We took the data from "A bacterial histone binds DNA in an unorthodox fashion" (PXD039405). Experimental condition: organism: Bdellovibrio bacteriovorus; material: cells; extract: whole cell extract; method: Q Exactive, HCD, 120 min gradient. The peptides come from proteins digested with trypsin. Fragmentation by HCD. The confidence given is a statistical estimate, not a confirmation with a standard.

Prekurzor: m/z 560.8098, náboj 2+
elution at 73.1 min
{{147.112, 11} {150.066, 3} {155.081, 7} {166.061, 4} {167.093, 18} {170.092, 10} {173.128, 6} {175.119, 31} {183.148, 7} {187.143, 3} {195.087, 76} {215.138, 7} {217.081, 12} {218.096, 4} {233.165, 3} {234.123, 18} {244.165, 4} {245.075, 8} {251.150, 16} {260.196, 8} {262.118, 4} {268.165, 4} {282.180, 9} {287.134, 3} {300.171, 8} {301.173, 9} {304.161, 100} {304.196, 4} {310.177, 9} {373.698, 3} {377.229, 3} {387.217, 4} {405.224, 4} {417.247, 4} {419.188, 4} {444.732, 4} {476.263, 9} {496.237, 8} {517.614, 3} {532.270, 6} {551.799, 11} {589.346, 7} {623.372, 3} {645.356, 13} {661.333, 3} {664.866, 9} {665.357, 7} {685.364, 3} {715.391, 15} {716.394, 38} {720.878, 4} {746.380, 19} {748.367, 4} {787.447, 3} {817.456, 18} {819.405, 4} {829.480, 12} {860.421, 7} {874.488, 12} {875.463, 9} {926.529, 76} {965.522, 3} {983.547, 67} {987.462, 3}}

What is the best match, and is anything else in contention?
HGPLALIDER (near certain)

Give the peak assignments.
304.161,y2
195.087,b2
926.529,y8
983.547,y9
716.394,y6
175.119,y1
817.456,b8
167.093,a2
645.356,y5
829.480,y7
217.081,internal DE-28
551.799,precursor-18^2
282.180,internal PLA
476.263,b5
245.075,internal DE
155.081,internal GP
589.346,b6
532.270,y4
405.224,b4
268.165,internal GPL
387.217,b4-18
419.188,y3
377.229,a4
623.372,internal PLALID
287.134,y2-17

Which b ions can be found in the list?
b2, b4, b5, b6 and b8.